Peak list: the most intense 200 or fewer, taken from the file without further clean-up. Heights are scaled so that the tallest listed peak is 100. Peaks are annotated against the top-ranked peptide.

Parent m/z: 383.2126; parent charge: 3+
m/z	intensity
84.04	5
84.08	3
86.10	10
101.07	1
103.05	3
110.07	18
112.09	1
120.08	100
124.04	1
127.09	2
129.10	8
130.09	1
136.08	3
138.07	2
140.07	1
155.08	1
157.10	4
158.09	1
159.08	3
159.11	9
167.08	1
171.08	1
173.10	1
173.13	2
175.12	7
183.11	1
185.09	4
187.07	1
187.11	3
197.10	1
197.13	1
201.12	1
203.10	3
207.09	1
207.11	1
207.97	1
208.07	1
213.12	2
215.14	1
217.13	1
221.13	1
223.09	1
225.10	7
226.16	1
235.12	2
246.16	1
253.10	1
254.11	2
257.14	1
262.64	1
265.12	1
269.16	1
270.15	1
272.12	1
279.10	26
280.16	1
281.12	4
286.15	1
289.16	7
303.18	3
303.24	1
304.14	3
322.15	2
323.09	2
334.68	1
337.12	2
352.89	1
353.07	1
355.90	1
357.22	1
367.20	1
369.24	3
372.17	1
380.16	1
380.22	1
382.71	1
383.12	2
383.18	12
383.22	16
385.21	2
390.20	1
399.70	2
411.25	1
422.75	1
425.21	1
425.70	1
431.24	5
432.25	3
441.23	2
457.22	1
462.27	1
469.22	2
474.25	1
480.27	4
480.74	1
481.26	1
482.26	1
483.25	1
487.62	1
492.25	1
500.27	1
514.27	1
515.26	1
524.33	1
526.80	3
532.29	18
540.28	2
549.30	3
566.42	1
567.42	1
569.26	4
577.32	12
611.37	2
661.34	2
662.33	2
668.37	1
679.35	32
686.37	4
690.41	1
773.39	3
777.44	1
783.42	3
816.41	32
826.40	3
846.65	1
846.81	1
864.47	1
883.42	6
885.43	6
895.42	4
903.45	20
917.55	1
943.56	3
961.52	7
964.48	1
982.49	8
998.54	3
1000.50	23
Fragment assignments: imm. L/I = 86.10; imm. H = 110.07; imm. R-NH3 = 112.09; y1-NH3 = 158.09; a2 = 159.11; y1 = 175.12; b2 = 187.11; y2 = 246.16; y5 2+ = 289.16; y4 = 480.27; y9 2+ = 481.26; y5 = 577.32; y6 = 690.41; y7 = 777.44; y8 = 864.47; y9 = 961.52
Peptide matches:
1. SVPSSLPPHAR (confidence 98%)
PTMs: none; Formula: C50H82N16O15; Cleavages seen: 8 of 10; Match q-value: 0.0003; From protein: Transforming growth factor beta activator LRRC33 (NRROS, Q86YC3); Protein positions: 50-60; Species: Homo sapiens; Measured neutral mass: 1146.616 Da

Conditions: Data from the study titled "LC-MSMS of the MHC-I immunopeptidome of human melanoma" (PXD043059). The biological source of the sample is Homo sapiens. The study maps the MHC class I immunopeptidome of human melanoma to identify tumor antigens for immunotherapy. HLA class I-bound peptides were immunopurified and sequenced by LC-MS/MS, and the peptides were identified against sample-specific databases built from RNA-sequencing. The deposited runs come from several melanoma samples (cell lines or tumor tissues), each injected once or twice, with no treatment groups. Experimental condition: extract: MHC class I immunoprecipitated peptides. The experiment did not involve protease digestion of the sample. Spectra from orbitrap.